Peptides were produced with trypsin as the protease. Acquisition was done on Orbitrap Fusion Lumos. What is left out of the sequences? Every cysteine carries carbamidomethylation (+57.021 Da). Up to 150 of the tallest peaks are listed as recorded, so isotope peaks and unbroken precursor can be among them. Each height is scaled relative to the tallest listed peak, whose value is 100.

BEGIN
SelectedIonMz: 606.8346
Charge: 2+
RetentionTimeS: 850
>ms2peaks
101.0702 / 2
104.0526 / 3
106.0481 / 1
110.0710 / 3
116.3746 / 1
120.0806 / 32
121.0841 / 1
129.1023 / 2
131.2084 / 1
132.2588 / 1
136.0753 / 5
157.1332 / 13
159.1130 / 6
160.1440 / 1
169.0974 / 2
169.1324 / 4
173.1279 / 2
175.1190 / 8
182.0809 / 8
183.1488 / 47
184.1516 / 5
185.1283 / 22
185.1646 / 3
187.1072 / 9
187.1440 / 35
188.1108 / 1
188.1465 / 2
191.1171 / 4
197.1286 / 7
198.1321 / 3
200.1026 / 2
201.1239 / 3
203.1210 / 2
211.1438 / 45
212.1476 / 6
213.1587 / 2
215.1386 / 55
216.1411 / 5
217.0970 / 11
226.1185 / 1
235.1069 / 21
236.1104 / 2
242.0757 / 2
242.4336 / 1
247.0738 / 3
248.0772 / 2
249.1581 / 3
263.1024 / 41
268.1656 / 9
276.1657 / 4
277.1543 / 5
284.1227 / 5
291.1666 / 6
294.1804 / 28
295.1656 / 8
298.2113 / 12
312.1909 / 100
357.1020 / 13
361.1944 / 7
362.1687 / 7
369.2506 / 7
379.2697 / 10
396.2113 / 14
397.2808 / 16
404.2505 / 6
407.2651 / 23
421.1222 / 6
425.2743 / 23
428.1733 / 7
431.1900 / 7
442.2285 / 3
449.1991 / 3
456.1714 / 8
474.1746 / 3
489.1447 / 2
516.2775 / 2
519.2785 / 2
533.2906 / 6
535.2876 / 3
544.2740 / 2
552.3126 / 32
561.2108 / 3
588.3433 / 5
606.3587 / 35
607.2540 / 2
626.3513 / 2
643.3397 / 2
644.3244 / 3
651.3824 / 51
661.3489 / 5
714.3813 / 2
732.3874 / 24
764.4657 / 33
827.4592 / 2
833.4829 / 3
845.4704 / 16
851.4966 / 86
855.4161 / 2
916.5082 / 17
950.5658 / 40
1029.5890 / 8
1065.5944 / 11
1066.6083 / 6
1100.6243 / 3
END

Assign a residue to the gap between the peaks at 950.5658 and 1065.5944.
A difference of 115.0286 is observed; it matches aspartate (D), residue mass 115.0269.

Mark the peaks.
{"175.12": "y1+", "276.17": "y2+", "552.31": "y4+", "651.38": "y5+", "764.47": "y6+", "851.50": "y7+", "950.57": "y8+", "1065.59": "y9+", "263.10": "b2+", "362.17": "b3+", "449.20": "b4+", "661.35": "b6+", "535.29": "y4-NH3+", "833.48": "y7-H2O+", "431.19": "b4-H2O+", "544.27": "b5-H2O+", "643.34": "b6-H2O+", "235.11": "a2+", "120.08": "immonium F", "136.08": "immonium Y", "121.08": "immonium F isotope", "236.11": "a2+ isotope"}

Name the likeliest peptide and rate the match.
FDVSLVYLTR - 99%

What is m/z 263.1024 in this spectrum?
What appears at m/z 263.1024 is b2+, namely the first 2 residues (FD), charge 1+.